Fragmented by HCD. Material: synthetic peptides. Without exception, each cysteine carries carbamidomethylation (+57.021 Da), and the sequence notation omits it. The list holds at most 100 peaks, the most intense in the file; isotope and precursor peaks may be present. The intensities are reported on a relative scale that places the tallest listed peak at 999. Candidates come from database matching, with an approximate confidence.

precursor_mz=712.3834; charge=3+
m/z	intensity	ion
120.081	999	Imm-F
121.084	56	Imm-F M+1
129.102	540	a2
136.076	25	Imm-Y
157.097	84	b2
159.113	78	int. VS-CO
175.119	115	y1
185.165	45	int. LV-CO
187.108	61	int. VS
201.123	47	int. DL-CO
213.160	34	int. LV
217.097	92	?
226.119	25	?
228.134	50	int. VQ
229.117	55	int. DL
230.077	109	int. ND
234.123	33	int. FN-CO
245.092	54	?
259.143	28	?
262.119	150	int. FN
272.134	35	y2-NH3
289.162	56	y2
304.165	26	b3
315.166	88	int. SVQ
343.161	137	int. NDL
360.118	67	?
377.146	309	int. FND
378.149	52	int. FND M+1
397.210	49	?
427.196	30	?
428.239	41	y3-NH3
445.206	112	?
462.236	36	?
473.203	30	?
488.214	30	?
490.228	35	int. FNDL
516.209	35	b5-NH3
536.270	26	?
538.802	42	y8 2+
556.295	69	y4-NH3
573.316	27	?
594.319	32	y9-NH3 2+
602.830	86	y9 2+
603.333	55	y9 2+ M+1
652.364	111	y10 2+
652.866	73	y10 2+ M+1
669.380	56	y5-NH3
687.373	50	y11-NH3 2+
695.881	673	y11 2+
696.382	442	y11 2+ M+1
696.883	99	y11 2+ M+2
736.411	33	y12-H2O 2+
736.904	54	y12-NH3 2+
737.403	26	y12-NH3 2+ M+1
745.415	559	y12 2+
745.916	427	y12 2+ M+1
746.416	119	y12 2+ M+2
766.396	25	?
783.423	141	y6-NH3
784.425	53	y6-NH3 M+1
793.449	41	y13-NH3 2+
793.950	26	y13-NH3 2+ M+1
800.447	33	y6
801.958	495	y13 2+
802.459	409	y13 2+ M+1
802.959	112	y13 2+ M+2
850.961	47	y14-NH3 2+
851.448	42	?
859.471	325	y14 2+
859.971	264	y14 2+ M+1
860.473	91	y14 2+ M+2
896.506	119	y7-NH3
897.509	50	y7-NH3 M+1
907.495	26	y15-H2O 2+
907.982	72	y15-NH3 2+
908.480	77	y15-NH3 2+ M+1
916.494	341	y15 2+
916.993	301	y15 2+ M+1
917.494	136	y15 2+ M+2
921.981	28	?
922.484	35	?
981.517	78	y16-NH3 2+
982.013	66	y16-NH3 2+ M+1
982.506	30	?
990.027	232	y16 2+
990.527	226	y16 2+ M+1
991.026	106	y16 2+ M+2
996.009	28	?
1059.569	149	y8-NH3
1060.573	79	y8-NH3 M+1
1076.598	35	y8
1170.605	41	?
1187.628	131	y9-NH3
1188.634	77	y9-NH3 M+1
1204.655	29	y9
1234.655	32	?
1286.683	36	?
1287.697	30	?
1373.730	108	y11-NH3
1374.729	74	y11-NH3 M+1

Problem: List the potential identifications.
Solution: GVFNDLVSVQYLNLQRNR (very strong, 99%)

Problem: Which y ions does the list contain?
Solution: y1, y2, y6, y8, y9, y10, y11, y12, y13, y14, y15 and y16.